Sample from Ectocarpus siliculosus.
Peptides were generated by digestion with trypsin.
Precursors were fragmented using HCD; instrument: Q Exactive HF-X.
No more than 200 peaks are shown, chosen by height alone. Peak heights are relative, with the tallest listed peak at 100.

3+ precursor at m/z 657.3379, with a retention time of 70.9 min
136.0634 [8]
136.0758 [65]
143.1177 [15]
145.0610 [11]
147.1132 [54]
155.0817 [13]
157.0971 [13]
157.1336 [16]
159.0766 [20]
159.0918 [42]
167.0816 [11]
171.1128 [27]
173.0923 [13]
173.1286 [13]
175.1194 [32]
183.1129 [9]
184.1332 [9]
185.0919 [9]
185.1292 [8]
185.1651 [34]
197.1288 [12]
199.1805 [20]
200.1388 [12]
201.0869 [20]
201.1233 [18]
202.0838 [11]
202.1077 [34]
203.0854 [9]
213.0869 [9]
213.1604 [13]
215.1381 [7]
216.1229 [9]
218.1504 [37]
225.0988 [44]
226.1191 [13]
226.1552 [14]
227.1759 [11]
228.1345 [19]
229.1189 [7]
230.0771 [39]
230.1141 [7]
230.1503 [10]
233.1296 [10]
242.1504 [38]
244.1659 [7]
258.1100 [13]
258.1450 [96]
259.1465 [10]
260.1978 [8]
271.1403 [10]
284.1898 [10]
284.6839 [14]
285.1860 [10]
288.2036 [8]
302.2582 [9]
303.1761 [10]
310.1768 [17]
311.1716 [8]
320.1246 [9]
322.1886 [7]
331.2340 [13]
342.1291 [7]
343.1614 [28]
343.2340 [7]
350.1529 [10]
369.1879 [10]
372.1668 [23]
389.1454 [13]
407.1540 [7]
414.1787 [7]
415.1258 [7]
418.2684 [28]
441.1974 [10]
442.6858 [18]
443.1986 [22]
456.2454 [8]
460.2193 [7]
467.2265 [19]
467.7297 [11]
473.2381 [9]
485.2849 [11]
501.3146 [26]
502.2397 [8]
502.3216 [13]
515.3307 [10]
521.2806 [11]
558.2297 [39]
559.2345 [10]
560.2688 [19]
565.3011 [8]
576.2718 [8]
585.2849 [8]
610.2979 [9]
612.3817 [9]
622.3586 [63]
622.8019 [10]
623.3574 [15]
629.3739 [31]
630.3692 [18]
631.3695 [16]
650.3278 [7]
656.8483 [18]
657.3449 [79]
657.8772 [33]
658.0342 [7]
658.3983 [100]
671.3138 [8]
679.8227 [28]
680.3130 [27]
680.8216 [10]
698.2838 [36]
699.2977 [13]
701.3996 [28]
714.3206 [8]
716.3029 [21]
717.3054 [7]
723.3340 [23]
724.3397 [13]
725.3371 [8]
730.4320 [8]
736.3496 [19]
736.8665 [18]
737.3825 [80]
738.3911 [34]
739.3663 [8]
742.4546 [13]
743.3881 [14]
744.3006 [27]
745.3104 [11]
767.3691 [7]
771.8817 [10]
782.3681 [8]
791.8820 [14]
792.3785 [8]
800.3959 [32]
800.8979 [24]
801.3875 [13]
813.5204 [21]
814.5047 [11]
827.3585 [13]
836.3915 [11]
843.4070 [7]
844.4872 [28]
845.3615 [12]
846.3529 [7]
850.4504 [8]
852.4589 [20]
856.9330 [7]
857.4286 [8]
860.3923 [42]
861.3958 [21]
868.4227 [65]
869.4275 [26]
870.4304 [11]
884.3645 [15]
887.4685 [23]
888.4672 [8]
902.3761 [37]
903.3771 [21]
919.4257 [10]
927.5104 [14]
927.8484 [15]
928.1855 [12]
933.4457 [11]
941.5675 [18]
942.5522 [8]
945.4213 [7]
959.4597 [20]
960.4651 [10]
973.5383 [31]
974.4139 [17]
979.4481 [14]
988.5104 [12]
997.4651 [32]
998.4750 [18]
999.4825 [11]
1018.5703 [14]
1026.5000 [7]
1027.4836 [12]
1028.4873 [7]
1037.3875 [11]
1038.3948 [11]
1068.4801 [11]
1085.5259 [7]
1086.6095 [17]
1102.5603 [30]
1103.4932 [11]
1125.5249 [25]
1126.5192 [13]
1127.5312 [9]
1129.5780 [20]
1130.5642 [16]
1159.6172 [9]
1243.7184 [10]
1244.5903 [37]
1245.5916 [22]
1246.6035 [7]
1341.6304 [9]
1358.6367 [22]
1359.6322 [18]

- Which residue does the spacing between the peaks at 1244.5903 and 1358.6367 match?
  Between the peaks lies a gap of 114.0464, matching asparagine (N), for which the residue mass is 114.0429.

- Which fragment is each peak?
  imm(Y) = 136.0758, b2+ = 145.0610, y1+ = 147.1132, a3+ = 230.1503, int(IGA) = 242.1504, b3+ = 258.1450, b3+ 13C = 259.1465, y2+ = 310.1768, int(LNN[Deamidated]) = 343.1614, y3+ = 473.2381, y4+ = 560.2688, y10++ = 622.8019, y11-NH3++ = 671.3138, y11++ = 679.8227, y5+ = 723.3340, y5+ 13C = 724.3397, y5+ 13C2 = 725.3371, y13++ = 771.8817, y14-NH3++ = 791.8820, y14-NH3++ 13C = 792.3785, y14++ = 800.3959, y14++ 13C = 800.8979, y15++ = 856.9330, y15++ 13C = 857.4286, y6+ = 860.3923, y6+ 13C = 861.3958, y7+ = 959.4597, y7+ 13C = 960.4651, y9+ = 1129.5780, y10+ = 1244.5903, y10+ 13C = 1245.5916, y10+ 13C2 = 1246.6035, y11+ = 1358.6367, y11+ 13C = 1359.6322

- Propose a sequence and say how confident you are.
  SGIIGALNN[Deamidated]GLVHYSYYK
Confidence: highly likely, 95%

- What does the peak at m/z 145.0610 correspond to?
  Ion b2+ is the peak at m/z 145.0610: the first 2 residues (SG), charge 1+.

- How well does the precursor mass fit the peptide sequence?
  The theoretical m/z is 657.3388, which gives an error of -1.3 ppm.